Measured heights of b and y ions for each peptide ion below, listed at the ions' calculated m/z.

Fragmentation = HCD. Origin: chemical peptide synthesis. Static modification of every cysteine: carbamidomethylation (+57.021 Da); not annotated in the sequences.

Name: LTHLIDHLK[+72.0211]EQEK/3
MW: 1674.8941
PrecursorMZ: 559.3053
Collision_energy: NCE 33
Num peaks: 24
147.113 83 y1+
215.139 82 b2+
276.155 30 y2+
352.198 53 b3+
404.214 20 y3+
415.730 17 b7++
423.732 13 y6++
492.261 33 y7++
533.257 35 y4+
549.775 30 y8++
572.330 6 b9++
606.317 39 y9++
636.851 14 b10++
662.859 100 y10++
693.393 19 b6+
731.388 70 y11++
733.373 90 y5+
781.912 13 y12++
830.452 15 b7+
846.457 65 y6+
983.516 21 y7+
1098.543 28 y8+
1211.627 30 y9+
1324.711 13 y10+

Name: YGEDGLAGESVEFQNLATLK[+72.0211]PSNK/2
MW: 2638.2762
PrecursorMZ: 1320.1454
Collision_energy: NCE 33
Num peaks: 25
147.113 3 y1+
221.092 3 b2+
261.156 12 y2+
348.188 11 y3+
350.135 3 b3+
445.241 100 y4+
465.162 6 b4+
522.183 4 b5+
635.267 3 b6+
645.357 30 y5+
706.304 3 b7+
758.441 7 y6+
859.488 16 y7+
892.368 2 b9+
930.525 13 y8+
979.400 2 b10+
1043.609 6 y9+
1157.652 10 y10+
1207.511 3 b12+
1285.711 4 y11+
1432.779 5 y12+
1561.822 5 y13+
1660.891 2 y14+
1747.922 3 y15+
1933.987 3 y17+

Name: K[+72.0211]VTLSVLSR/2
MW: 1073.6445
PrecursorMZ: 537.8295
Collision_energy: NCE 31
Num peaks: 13
175.119 56 y1+
300.192 18 b2+
375.235 7 y3+
401.239 20 b3+
450.774 1 b8++
474.303 2 y4+
514.324 2 b4+
561.336 30 y5+
601.356 4 b5+
674.420 23 y6+
700.424 1 b6+
775.467 100 y7+
874.536 16 y8+

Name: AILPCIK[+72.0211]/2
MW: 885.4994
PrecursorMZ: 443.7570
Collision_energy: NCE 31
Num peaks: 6
185.128 100 b2+
219.134 61 y1+
298.213 4 b3+
332.218 26 y2+
492.249 2 y3+
668.380 1 b6+

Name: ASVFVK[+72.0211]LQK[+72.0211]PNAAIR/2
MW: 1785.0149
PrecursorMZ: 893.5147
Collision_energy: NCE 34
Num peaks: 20
159.076 3 b2+
175.119 29 y1+
258.145 32 b3+
288.203 4 y2+
359.240 6 y3+
405.213 19 b4+
430.277 3 y4+
473.274 2 b8++
504.282 8 b5+
544.320 2 y5+
641.373 100 y6+
641.878 2 y10++
704.398 7 b6+
817.482 3 b7+
841.489 52 y7+
969.548 70 y8+
1082.632 84 y9+
1282.748 81 y10+
1381.816 29 y11+
1528.885 11 y12+

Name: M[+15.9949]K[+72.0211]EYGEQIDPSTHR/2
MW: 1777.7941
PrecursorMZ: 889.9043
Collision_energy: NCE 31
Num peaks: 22
175.119 18 y1+
312.178 11 y2+
348.159 41 b2+
477.201 38 b3+
597.310 100 y5+
640.265 7 b4+
651.807 2 y11++
697.286 5 b5+
712.337 24 y6+
816.387 3 y13++
825.421 12 y7+
826.329 4 b6+
953.480 10 y8+
954.387 2 b7+
1067.471 2 b8+
1082.522 7 y9+
1139.544 28 y10+
1182.498 1 b9+
1302.607 20 y11+
1366.583 1 b11+
1431.650 15 y12+
1631.766 1 y13+

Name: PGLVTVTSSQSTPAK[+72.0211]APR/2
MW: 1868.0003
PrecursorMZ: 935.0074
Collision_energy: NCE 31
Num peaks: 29
155.081 40 b2+
175.119 25 y1+
268.166 100 b3+
272.172 26 y2+
343.209 20 y3+
367.234 54 b4+
468.282 14 b5+
543.325 6 y4+
567.350 10 b6+
614.362 2 y5+
668.398 7 b7+
711.415 35 y6+
755.430 3 b8+
799.425 1 b16++
801.428 4 y15++
812.462 15 y7+
842.462 1 b9+
899.495 32 y8+
970.520 6 b10+
1027.553 15 y9+
1057.552 1 b11+
1114.585 26 y10+
1158.600 2 b12+
1201.617 50 y11+
1302.665 82 y12+
1401.733 23 y13+
1502.781 39 y14+
1601.849 12 y15+
1714.933 1 y16+

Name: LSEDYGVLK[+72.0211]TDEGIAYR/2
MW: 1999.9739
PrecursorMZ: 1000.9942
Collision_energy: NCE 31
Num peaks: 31
175.119 30 y1+
201.123 19 b2+
330.166 4 b3+
338.182 16 y2+
409.219 29 y3+
445.193 32 b4+
522.303 3 y4+
562.783 2 y9++
579.325 22 y5+
608.256 7 b5+
665.278 8 b6+
668.859 1 y11++
708.367 20 y6+
740.346 4 b13++
764.346 26 b7+
778.901 6 y13++
823.394 26 y7+
832.407 2 b15++
877.430 8 b8+
924.442 72 y8+
1077.546 2 b9+
1124.558 70 y9+
1237.642 100 y10+
1336.711 11 y11+
1393.732 49 y12+
1422.663 1 b12+
1556.796 6 y13+
1592.769 3 b14+
1663.806 1 b15+
1671.822 3 y14+
1800.865 1 y15+

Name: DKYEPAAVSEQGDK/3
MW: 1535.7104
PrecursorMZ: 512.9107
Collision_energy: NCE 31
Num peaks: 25
147.113 20 y1+
244.129 9 b2+
268.621 1 b4++
317.148 15 b5++
319.161 19 y3+
332.151 8 y6++
352.666 4 b6++
381.685 4 y7++
388.185 3 b7++
407.193 5 b3+
417.204 2 y8++
437.719 5 b8++
447.220 28 y4+
481.235 11 b9++
536.235 30 b4+
576.262 16 y5+
633.288 8 b5+
663.294 100 y6+
704.325 29 b6+
762.363 46 y7+
775.362 46 b7+
833.400 10 y8+
874.430 6 b8+
904.437 3 y9+
961.463 2 b9+

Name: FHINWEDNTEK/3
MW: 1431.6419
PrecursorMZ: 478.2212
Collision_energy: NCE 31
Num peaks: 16
147.113 38 y1+
276.155 100 y2+
285.135 79 b2+
349.674 1 b5++
377.203 16 y3+
398.219 26 b3+
491.246 30 y4+
512.262 25 b4+
606.273 80 y5+
698.341 18 b5+
735.316 29 y6+
827.383 1 b6+
921.395 1 y7+
942.410 1 b7+
1035.438 1 y8+
1056.453 2 b8+

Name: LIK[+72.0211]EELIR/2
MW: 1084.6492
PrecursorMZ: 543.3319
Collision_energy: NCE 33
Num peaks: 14
175.119 8 y1+
227.175 6 b2+
288.203 3 y2+
401.287 6 y3+
427.292 4 b3+
430.248 11 y6++
486.790 7 y7++
530.330 15 y4+
556.334 1 b4+
659.372 40 y5+
685.377 2 b5+
798.461 1 b6+
859.488 100 y6+
972.572 11 y7+

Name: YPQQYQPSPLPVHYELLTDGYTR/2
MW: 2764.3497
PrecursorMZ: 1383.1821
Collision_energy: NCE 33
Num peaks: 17
175.119 28 y1+
261.123 10 b2+
389.182 11 b3+
496.251 100 y4+
517.241 38 b4+
611.278 12 y5+
680.304 14 b5+
712.326 20 y6+
808.362 22 b6+
938.494 21 y8+
1067.537 9 y9+
1230.600 19 y10+
1367.659 12 y11+
1535.764 12 b13+
1563.780 22 y13+
1773.917 13 y15+
1958.002 16 y17+

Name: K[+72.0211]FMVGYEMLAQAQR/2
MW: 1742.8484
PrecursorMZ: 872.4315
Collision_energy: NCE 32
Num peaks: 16
175.119 100 y1+
303.178 9 y2+
348.192 47 b2+
374.215 9 y3+
479.232 22 b3+
573.310 15 y5+
578.301 17 b4+
583.785 5 y10++
635.322 4 b5+
772.373 17 y13++
817.435 21 y7+
946.477 7 y8+
1109.541 35 y9+
1166.562 51 y10+
1265.631 9 y11+
1396.671 18 y12+

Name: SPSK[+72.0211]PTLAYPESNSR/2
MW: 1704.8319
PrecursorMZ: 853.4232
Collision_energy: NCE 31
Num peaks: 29
175.119 6 y1+
185.092 25 b2+
262.151 4 y2+
272.124 13 b3+
376.194 2 y3+
426.696 1 y7++
462.215 1 y8++
463.226 5 y4+
472.240 32 b4+
509.266 1 b9++
569.293 1 b5+
617.807 10 y11++
665.830 4 b12++
689.321 42 y6+
717.865 11 y12++
766.367 1 b14++
783.425 5 b7+
809.907 6 y14++
852.385 26 y7+
923.422 28 y8+
1017.525 2 b9+
1036.506 10 y9+
1114.578 1 b10+
1137.553 8 y10+
1234.606 100 y11+
1243.620 2 b11+
1434.722 1 y12+
1521.754 5 y13+
1531.728 1 b14+